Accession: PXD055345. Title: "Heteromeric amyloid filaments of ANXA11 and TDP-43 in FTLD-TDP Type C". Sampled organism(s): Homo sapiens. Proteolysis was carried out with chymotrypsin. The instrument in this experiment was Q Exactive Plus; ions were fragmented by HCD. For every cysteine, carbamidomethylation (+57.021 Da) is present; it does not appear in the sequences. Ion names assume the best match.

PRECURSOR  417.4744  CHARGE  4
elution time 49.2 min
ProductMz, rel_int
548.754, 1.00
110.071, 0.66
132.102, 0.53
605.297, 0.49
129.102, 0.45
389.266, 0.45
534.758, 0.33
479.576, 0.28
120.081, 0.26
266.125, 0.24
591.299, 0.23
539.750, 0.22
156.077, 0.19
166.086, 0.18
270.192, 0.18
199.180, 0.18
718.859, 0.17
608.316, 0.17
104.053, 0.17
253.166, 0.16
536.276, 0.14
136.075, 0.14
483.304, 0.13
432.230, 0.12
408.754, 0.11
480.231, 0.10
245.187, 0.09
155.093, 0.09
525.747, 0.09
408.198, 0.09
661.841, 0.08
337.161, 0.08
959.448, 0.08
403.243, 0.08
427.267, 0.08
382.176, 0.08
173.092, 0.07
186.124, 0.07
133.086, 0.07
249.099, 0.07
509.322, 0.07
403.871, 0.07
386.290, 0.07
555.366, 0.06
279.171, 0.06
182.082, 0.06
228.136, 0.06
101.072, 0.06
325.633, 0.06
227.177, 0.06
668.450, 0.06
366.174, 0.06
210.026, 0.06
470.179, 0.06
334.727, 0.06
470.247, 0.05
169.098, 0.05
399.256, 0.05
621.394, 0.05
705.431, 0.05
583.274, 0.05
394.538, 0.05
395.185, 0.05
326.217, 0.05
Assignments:
y1: 132.102
b2: 266.125
b3: 337.161
b4: 408.198
b9: 959.448
b10^2: 548.754
b10^3: 366.174
b11^2: 605.297
b11^3: 403.871
b12^2: 661.841
b13^2: 718.859
b13^3: 479.576
b2-17: 249.099
b10-18^2: 539.750
int II-28: 199.180
int II: 227.177
int IN: 228.136
immonium Q: 101.072
immonium H: 110.071
Rank 1: HQAAQQGHTHIINVL, secure, 99%
Theoretical neutral mass: 1665.8699 Da
Observed mass: 1665.868 Da
Residues the ladder does not order: H1-Q2, Q5-T9